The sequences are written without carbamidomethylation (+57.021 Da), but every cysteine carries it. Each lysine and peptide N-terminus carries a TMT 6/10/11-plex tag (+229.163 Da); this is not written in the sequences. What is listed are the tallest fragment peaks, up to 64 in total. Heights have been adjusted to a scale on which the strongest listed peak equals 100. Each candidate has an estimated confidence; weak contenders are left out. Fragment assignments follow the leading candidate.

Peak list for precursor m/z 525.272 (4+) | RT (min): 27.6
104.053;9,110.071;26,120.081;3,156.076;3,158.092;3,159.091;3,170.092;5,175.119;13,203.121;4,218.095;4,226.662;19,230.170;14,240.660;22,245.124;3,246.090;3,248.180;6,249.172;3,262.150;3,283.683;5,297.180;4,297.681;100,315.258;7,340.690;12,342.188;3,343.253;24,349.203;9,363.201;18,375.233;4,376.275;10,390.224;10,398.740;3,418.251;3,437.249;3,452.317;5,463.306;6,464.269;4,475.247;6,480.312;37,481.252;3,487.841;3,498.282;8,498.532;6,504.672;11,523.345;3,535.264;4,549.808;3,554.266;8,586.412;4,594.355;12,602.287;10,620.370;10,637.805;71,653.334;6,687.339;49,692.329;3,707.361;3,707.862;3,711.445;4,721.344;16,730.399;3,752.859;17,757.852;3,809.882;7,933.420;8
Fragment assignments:
175.119 → y1 +R
262.150 → y2 +S
375.233 → y3 +I
535.264 → y4 +C
721.344 → y5 +W
933.420 → y7 +PD
602.287 → y9++ +NR
637.805 → y10++ +A
687.339 → y11++ +V
752.859 → y12++ +M
809.882 → y13++ +N
343.253 → b1 +I
480.312 → b2 +H
240.660 → b2++
594.355 → b3 +N
297.681 → b3++
363.201 → b4++ +M
158.092 → y1-NH3
245.124 → y2-NH3
315.258 → a1
452.317 → a2
218.095 → int. NM-CO
246.090 → int. NM
342.188 → int. ANR
104.053 → imm(M)
110.071 → imm(H)
159.091 → imm(W)
230.170 → whole tag
Assignment: IHNMVANRPDWCISR (99%)
Modified residues: only the fixed ones | Chemical formula: C87[13C]4H145N28[15N]O24S2 | Calculated mass: 2097.0563 Da | Bonds covered: 12 of 14 | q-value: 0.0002 | Protein match: Isoleucine--tRNA ligase (ileS, A0A6P1ZMJ1) | Protein positions: 455-469 | Order taken from the database: N7-R8, P9-D10

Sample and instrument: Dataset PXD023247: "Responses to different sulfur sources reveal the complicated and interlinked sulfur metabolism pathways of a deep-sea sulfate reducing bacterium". The biological source of the sample is Oceanidesulfovibrio marinus. Experimental condition: run type: fraction series; strain: CS1; material: cells. Proteins were subjected to digestion with trypsin. Instrument used: Q Exactive Plus. Fragmentation used: HCD.